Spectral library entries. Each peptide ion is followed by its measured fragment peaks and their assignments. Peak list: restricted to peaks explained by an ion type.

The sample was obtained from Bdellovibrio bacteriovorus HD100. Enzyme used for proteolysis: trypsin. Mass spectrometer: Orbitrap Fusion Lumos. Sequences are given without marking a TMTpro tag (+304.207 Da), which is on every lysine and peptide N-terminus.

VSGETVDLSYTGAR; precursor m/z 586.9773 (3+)
```
136.075(7) [Imm-Y]
173.128(10) [internal-TV-CO]
175.118(10) [y1]
201.123(15) [internal-TV]
215.102(5) [internal-VD]
286.150(7) [y3-NH3]
298.139(5) [internal-TVD-H2O]
303.177(11) [y3]
316.149(12) [internal-TVD]
376.287(8) [a1]
387.197(10) [y4-NH3]
404.225(25) [y4]
404.282(40) [b1]
491.314(24) [b2]
530.325(5) [b3-H2O]
548.335(33) [b3]
567.287(46) [y5]
636.308(6) [y6-H2O]
649.383(12) [a4]
654.318(100) [y6]
677.377(87) [b4]
749.391(5) [y7-H2O]
750.435(8) [a5]
760.414(54) [b5-H2O]
767.402(50) [y7]
778.425(63) [b5]
864.417(10) [y8-H2O]
865.409(5) [y8-NH3]
877.492(6) [b6]
882.429(92) [y8]
981.498(12) [y9]
992.519(36) [b7]
```
Estimated confidence: 99%

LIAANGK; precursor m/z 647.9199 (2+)
```
305.213(34) [intact tag]
390.303(31) [a1]
418.298(100) [b1]
451.319(26) [y1]
503.387(9) [a2]
508.340(38) [y2]
531.382(71) [b2]
602.419(48) [b3]
622.383(36) [y3]
639.405(11) [prec-NH3²⁺]
673.455(33) [b4]
693.420(39) [y4]
764.457(64) [y5]
787.498(21) [b5]
844.515(12) [b6]
860.512(5) [y6-NH3]
877.540(52) [y6]
```
Estimated confidence: 99%

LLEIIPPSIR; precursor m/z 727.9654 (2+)
```
175.118(26) [y1]
305.214(23) [intact tag]
390.302(31) [a1]
418.296(63) [b1]
531.380(22) [b2]
552.310(71) [y5-NH3]
569.338(100) [y5]
660.422(67) [b3]
682.422(17) [y6]
718.960(10) [prec-H2O²⁺]
745.513(11) [a4]
773.505(83) [b4]
795.506(54) [y7]
886.590(56) [b5]
924.547(31) [y8]
1037.630(69) [y9]
```
Estimated confidence: 99%

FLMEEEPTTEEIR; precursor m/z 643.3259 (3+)
```
175.119(10) [y1]
231.097(7) [internal-TE]
241.082(16) [internal-EE-H2O]
259.092(16) [internal-EE]
261.090(8) [internal-ME]
288.203(23) [y2]
305.214(15) [intact tag]
417.245(12) [y3]
423.221(18) [y7²⁺]
424.287(10) [a1]
452.282(57) [b1]
537.372(7) [a2]
546.287(13) [y4]
558.240(6) [internal-PTTEE]
565.366(97) [b2]
647.335(29) [y5]
668.411(7) [a3]
696.407(59) [b3]
748.382(37) [y6]
797.451(6) [a4]
825.449(47) [b4]
827.428(13) [y7-H2O]
845.435(100) [y7]
926.498(4) [a5]
954.491(24) [b5]
956.471(8) [y8-H2O]
974.476(10) [y8]
1083.533(9) [b6]
1103.517(8) [y9]
```
Estimated confidence: 99%